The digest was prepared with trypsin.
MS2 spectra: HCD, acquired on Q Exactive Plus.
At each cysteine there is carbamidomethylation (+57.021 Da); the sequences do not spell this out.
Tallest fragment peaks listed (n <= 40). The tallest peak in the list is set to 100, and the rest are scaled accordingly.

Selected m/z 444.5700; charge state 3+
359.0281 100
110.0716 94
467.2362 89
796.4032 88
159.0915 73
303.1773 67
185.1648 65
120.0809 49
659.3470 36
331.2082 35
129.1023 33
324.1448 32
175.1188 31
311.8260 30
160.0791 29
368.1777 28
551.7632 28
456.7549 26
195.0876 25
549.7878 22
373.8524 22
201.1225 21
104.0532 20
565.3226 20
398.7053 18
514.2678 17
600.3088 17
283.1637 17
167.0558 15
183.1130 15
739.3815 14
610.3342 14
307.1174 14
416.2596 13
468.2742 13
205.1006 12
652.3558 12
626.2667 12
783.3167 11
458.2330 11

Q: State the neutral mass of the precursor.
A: 1330.688 Da, which is the difference m/z − 1.00728 multiplied by 3.

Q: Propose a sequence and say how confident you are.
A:
1) VIWHGSSPHGVR - 0.99

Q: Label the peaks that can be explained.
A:
* 110.0716 = immonium H
* 159.0915 = immonium W
* 175.1188 = y1
* 185.1648 = a2
* 195.0876 = internal HG
* 283.1637 = y5^2+
* 311.8260 = y9^3+
* 324.1448 = internal WH
* 331.2082 = y3
* 373.8524 = y10^3+
* 398.7053 = y8^2+
* 458.2330 = y9-H2O^2+
* 467.2362 = y9^2+
* 468.2742 = y4
* 551.7632 = y10-NH3^2+
* 565.3226 = y5
* 652.3558 = y6
* 739.3815 = y7
* 796.4032 = y8